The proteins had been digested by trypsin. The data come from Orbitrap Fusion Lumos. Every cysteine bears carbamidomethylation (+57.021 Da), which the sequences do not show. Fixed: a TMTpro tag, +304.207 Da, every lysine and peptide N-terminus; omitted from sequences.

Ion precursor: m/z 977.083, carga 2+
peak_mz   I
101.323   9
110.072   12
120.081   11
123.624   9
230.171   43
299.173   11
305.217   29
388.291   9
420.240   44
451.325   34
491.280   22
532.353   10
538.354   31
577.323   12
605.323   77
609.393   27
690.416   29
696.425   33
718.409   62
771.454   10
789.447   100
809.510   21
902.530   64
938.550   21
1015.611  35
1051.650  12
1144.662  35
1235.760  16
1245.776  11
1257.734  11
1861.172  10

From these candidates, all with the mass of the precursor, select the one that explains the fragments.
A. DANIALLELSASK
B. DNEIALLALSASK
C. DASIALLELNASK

Best fit: A
The b and y ions that match come to 17 for A, 8 for B and 5 for C.

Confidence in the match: 99%
What each peak is: 789.447 (b5); 605.323 (b3); 902.530 (b6); 718.409 (b4); 420.240 (b1); 1015.611 (b7); 1144.662 (b8); 451.325 (y1); 696.425 (y4); 538.354 (y2); 305.217 (cleaved tag); 690.416 (a4); 609.393 (y3); 491.280 (b2); 809.510 (y5); 938.550 (y6); 1235.760 (y9); 1051.650 (y7); 577.323 (a3); 1257.734 (b9); 299.173 (internal-ANI)